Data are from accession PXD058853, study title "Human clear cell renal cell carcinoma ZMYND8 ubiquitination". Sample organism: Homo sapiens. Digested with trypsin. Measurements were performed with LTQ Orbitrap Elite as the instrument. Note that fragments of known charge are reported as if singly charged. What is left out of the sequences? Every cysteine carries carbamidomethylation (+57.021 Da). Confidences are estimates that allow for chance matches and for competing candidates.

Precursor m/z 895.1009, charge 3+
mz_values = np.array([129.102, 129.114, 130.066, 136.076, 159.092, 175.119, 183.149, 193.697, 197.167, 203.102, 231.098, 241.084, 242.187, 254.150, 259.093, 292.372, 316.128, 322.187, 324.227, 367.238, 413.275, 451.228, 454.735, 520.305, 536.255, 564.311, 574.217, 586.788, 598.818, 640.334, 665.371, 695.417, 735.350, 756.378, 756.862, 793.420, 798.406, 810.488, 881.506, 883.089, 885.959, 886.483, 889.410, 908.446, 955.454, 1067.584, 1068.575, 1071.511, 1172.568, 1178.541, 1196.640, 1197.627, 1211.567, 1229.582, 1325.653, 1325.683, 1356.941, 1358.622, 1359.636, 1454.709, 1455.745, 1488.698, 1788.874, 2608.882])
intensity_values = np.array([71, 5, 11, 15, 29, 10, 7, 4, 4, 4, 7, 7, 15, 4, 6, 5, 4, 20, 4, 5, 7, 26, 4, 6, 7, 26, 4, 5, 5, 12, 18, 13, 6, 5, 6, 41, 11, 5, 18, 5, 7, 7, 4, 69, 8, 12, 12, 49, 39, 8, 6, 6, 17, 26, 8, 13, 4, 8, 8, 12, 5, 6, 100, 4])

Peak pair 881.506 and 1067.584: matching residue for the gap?
Subtraction gives 186.078, which matches the residue mass of tryptophan (W) (186.079).

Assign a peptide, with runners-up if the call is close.
IKPIQTEAWEEEGTYDQTLEFR
Certainty: secure, 98%

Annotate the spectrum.
y1+ at 175.12 | y2+ at 322.19 | y3+ at 451.23 | y4+ at 564.31 | y5+ at 665.37 | y6+ at 793.42 | y7+ at 908.45 | y7++ at 454.74 | y8+ at 1071.51 | y8++ at 536.26 | y9+ at 1172.57 | y9++ at 586.79 | y10+ at 1229.58 | y11+ at 1358.62 | b2+ at 242.19 | b7+ at 810.49 | b8+ at 881.51 | b9+ at 1067.58 | b10+ at 1196.64 | b10++ at 598.82 | b11+ at 1325.68 | b12+ at 1454.71 | b13++ at 756.38 | y10-H2O+ at 1211.57 | precursor-NH3+++ at 889.41 | internal-TE-CO at 203.10 | internal-TE at 231.10 | internal-EE-H2O at 241.08 | internal-EE at 259.09 | internal-WE at 316.13 | internal-WEEE at 574.22 | internal-PIQTEA at 640.33 | imm(R) at 129.11 | imm(Y) at 136.08 | imm(W) at 159.09 | y11+ isotope at 1359.64

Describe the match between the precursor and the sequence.
Theory gives m/z 895.1011; the error is then -0.2 ppm.

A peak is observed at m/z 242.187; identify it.
Assignment for m/z 242.187: b2+, i.e. the first 2 residues (IK), charge 1+.

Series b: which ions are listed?
b2, b7, b8, b9, b10, b11, b12 and b13.

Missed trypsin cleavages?
Missed cleavages: none.